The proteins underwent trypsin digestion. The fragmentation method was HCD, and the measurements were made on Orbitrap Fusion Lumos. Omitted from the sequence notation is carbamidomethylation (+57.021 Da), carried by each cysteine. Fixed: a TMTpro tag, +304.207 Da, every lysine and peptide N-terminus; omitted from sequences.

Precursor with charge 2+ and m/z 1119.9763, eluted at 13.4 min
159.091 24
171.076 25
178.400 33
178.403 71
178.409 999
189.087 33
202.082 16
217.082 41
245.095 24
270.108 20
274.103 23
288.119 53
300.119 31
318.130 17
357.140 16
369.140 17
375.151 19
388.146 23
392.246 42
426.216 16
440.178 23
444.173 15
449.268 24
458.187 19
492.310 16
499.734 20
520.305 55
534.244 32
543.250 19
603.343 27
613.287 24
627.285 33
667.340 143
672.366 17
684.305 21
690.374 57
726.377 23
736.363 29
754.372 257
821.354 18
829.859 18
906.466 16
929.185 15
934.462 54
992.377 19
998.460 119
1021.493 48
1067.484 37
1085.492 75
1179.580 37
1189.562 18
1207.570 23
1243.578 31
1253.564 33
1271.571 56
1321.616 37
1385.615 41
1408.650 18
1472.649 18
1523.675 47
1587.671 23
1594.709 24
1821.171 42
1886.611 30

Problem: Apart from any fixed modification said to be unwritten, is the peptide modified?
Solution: Yes - oxidation on M4 and oxidation on M7.

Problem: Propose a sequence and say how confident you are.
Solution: SGAM[Oxidation]SPM[Oxidation]SWNSDASTSEAS (very strong, 99%)

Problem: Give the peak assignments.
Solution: 754.37 (b5) | 667.34 (b4) | 998.46 (b7) | 1085.49 (b8) | 690.37 (b5-CH4SO) | 1271.57 (b9) | 520.31 (b3) | 934.46 (b7-CH4SO) | 288.12 (y3-H2O) | 1021.49 (b8-CH4SO) | 1523.68 (b12-CH4SO) | 392.25 (b1) | 1385.62 (b10) | 1067.48 (b8-H2O) | 1321.62 (b10-CH4SO) | 1253.56 (b9-H2O) | 1243.58 (a9) | 300.12 (TSE-H2O internal) | 736.36 (b5-H2O) | 603.34 (b4-CH4SO) | 449.27 (b2) | 1594.71 (b13-CH4SO) | 159.09 (imm. W) | 388.15 (NSDA internal) | 1207.57 (b9-CH4SO) | 726.38 (a5) | 1587.67 (b12) | 274.10 (SDA internal) | 375.15 (y4-H2O) | 1408.65 (b11-CH4SO) | 1472.65 (b11) | 318.13 (TSE internal) | 492.31 (a3)

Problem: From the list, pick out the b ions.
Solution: b1, b2, b3, b4, b5, b7, b8, b9, b10, b11 and b12.

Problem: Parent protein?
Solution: FAS-associated death domain protein (FADD, Q13158), residues 190 to 208.

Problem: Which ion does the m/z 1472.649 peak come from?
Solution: The ion at m/z 1472.649 is b11, corresponding to the first 11 residues (SGAMSPMSWNS), charge 1+.

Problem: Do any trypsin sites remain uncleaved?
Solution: No site was missed.